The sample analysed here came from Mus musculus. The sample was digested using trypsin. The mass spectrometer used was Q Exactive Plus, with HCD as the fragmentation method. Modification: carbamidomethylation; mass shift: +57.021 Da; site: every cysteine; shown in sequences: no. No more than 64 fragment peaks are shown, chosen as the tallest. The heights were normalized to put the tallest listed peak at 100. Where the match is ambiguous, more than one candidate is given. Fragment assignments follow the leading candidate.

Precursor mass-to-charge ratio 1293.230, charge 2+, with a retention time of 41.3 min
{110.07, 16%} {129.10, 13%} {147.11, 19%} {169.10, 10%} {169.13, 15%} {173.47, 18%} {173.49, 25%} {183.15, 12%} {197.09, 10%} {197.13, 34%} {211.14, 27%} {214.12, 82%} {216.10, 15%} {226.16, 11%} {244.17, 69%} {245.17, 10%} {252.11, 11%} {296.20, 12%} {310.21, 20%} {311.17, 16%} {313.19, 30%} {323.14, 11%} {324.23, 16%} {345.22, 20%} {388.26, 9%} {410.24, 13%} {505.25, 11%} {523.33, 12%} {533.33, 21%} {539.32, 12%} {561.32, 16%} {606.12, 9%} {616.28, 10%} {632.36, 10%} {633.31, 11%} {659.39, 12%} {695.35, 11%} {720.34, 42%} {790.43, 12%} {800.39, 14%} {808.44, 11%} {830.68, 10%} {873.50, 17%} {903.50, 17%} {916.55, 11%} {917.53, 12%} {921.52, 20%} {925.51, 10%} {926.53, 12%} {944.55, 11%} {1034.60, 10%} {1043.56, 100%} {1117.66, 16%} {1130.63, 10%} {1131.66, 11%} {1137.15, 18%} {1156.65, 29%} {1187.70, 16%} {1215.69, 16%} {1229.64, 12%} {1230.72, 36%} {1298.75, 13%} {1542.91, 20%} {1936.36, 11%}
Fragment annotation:
y1 +K: 147.11
y2 +P: 244.17
y3 +T: 345.22
y4 +C: 505.25
y5 +Q: 633.31
y6 +S: 720.34
y9 +PLI: 1043.56
y10 +I: 1156.65
y16(2+): 925.51
y21(2+): 1137.15
b2 +VN: 214.12
b3 +V: 313.19
b4 +P: 410.24
b9: 873.50
b10 +A: 944.55
b12 +GK[hydroxyisobutyryl]: 1215.69
b15 +TII: 1542.91
y1-H2O: 129.10
y2-H2O: 226.16
y5-NH3: 616.28
b2-NH3: 197.09
b10-H2O: 926.53
a12: 1187.70
int(VP-CO): 169.13
int(IP-CO): 183.15
int(VP): 197.13
int(IP): 211.14
int(SQ): 216.10
int(GGH): 252.11
int(VPV): 296.20
int(PVI): 310.21
int(NVP): 311.17
int(GGHA): 323.14
int(IIP): 324.23
int(PLISQ): 539.32
imm H: 110.07
Sequence: VNVPVIGGHAGK[hydroxyisobutyryl]TIIPLISQCTPK
Match confidence: 90%
Alternatives: none in contention
Theoretical neutral mass: 2584.4411 Da
Matched intensity: 68%
Bond coverage: 15 of 23
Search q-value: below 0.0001
Measured neutral mass: 2584.445 Da
Stretches of unproven order: V1-N2, V5-G8, G11-K12, T13-I14, P16-I18